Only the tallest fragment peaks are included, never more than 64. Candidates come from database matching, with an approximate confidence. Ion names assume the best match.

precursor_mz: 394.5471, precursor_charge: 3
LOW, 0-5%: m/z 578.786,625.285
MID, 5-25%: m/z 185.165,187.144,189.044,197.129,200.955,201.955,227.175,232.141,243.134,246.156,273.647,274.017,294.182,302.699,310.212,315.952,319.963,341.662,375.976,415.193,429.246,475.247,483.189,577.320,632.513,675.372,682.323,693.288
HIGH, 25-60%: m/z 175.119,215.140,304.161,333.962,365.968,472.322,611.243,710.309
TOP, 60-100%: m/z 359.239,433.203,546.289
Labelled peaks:
- y3, 359.239
- b5, 611.243
- b6, 710.309
- y1, 175.119
- y4, 472.322
- y2, 246.156
- b6-NH3, 693.288
- b4, 483.189
Suggested sequence: SEHEQVILAR
Probability correct: 99%
Molecular formula: C50H84N16O17
Matched intensity: 29%
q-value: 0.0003
Protein match: Ribonuclease Y (rny, A5FNQ7)
Protein positions: 70-79
Species: Flavobacterium johnsoniae

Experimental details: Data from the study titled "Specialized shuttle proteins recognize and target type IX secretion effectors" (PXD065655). The material is from Flavobacterium johnsoniae. Conditions of this sample: strain: CJ1827 (streptomycin-resistant derivative of ATCC 17061); material: cell lysate; medium: Casitone Yeast Extract (CYE); extract: anti-GFP co-immunoprecipitation after DSSO cross-linking. Peptides were generated by digestion with trypsin. Data acquired on Q Exactive Plus. Fragment peaks have been charge-reduced to 1+ wherever their charge could be determined.